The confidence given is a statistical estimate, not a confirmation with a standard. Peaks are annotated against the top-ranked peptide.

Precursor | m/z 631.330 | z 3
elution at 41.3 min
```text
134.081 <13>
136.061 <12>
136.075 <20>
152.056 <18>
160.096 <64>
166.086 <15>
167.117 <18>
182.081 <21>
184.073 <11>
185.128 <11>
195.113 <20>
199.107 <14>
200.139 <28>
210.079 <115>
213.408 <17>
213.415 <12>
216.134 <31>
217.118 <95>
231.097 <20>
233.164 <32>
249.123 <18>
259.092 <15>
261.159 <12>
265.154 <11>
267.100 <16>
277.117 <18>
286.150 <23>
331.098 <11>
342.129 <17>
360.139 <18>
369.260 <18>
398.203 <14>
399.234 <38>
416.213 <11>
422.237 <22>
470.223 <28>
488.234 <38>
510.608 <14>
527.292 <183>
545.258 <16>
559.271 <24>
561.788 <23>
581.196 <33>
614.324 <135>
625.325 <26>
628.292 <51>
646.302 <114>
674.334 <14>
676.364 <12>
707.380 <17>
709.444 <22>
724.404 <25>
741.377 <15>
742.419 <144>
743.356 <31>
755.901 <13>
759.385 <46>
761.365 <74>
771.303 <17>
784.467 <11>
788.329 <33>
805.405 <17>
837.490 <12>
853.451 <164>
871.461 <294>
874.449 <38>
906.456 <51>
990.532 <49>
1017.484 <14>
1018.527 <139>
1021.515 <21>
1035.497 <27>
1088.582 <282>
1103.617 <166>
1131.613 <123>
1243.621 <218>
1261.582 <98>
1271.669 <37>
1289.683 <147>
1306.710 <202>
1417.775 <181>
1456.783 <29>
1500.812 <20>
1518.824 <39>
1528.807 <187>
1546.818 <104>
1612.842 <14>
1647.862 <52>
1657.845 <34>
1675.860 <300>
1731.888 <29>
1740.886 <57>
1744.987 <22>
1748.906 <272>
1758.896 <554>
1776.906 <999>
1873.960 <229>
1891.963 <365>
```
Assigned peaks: 199.107 -> y2-H2O+, 200.139 -> int(AK), 216.134 -> int(SK), 217.118 -> y2+, 231.097 -> int(ET), 233.164 -> int(FL-CO), 249.123 -> int(EF-CO), 259.092 -> int(EE), 261.159 -> int(FL), 277.117 -> int(EF), 286.150 -> b2+, 342.129 -> int(EET-H2O), 360.139 -> int(EET), 399.234 -> b3+, 416.213 -> int(SAKE), 488.234 -> int(KEET), 527.292 -> b4+, 614.324 -> b5+, 625.325 -> prec-H2O+++, 674.334 -> y6+, 724.404 -> b6-H2O+, 742.419 -> b6+, 743.356 -> y7-H2O+, 761.365 -> y7+, 853.451 -> b7-H2O+, 871.461 -> b7+, 874.449 -> y8+, 990.532 -> a8+, 1018.527 -> b8+, 1021.515 -> y9+, 1103.617 -> a9+, 1131.613 -> b9+, 1271.669 -> b11-H2O+, 1289.683 -> b11+, 1417.775 -> b12+, 1518.824 -> a13+, 1528.807 -> b13-H2O+, 1546.818 -> b13+, 1647.862 -> a14+, 1657.845 -> b14-H2O+, 1675.860 -> b14+, 1748.906 -> a15+, 1758.896 -> b15-H2O+, 1776.906 -> b15+, 1891.963 -> prec+
Proposed sequence: RELQSKEFLSAKEETP (0.99)
Calculated monoisotopic mass: 1890.9687 Da
Cleavages seen: 14 of 15
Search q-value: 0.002
Source protein: Equilibrative nucleobase transporter 1 (SLC43A3, Q8NBI5)
Position in protein: 244-259
Residues whose order the peaks leave open: R1-E2

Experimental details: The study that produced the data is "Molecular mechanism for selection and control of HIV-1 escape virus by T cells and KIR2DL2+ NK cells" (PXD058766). Organisms in this study: Homo sapiens and Human immunodeficiency virus 1. HLA class I-peptide complexes immunoprecipitated with W6/32 from infected cells, acid-eluted, RP-HPLC pre-fractionated into odd/even pools; nanoLC C18 60 min gradient, Q Exactive HF-X DDA, HCD. Sample conditions: strain: CD4.221-C*12:02; material: B lymphoblastoid cells; treatment: HIV-1 NL4-3 infection; genotype: virus wild type; time: 3 days post infection; extract: HLA class I peptides (W6/32 immunoprecipitation); fraction: even fraction pool. Digestion protocol: none (no protease).